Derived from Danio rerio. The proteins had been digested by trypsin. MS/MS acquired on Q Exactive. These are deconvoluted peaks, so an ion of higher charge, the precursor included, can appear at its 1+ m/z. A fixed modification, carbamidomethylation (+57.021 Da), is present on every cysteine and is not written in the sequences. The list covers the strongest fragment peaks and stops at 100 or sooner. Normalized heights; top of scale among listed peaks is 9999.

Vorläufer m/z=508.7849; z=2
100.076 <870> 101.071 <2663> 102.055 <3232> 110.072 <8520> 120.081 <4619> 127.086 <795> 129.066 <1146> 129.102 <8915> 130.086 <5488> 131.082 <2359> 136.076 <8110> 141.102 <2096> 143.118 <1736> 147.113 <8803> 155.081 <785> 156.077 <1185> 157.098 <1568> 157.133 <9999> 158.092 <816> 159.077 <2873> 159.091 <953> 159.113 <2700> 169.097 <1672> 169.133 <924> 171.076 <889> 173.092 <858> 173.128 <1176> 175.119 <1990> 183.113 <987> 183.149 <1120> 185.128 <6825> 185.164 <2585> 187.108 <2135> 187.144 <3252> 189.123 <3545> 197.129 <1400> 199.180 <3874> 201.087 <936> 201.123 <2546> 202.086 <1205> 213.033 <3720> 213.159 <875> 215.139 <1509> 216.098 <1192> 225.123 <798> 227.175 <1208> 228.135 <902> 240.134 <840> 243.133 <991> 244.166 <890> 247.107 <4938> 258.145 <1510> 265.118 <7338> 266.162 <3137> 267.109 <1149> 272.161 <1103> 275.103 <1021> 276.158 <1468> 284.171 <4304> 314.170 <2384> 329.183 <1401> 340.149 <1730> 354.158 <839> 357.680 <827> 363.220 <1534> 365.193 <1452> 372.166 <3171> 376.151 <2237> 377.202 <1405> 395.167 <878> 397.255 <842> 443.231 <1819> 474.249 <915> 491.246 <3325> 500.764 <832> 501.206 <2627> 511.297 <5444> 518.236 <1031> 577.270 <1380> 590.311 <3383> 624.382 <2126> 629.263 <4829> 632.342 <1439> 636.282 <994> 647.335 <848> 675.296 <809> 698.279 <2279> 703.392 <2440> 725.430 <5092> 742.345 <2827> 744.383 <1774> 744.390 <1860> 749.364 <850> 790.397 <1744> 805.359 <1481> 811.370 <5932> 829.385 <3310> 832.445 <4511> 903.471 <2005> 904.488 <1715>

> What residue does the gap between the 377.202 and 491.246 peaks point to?
The peaks are 114.044 apart, matching asparagine (N) with residue mass 114.043.

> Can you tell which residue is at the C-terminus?
K = lysine.

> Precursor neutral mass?
1015.555 Da, found by subtracting 1.00728 from the m/z and multiplying the difference by 2.

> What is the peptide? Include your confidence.
LAELVNTEK (confident)

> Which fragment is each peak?
147.113 [y1]; 276.158 [y2]; 377.202 [y3]; 491.246 [y4]; 590.311 [y5]; 703.392 [y6]; 832.445 [y7]; 903.471 [y8]; 185.128 [b2]; 314.170 [b3]; 129.102 [y1-H2O]; 130.086 [y1-NH3]; 258.145 [y2-H2O]; 443.231 [y8-H2O++]; 157.133 [a2]; 102.055 [Imm-E]

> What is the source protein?
Voltage-gated potassium channel KCNC4-like (si:ch73-334d15.4, A0A8M1PUH5), residues 43 to 51.

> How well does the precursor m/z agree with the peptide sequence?
Calculated m/z: 508.7848; error: +0.3 ppm.

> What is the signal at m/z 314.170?
Ion: b3. m/z: 314.170. Corresponds to the first 3 residues (LAE), charge 1+.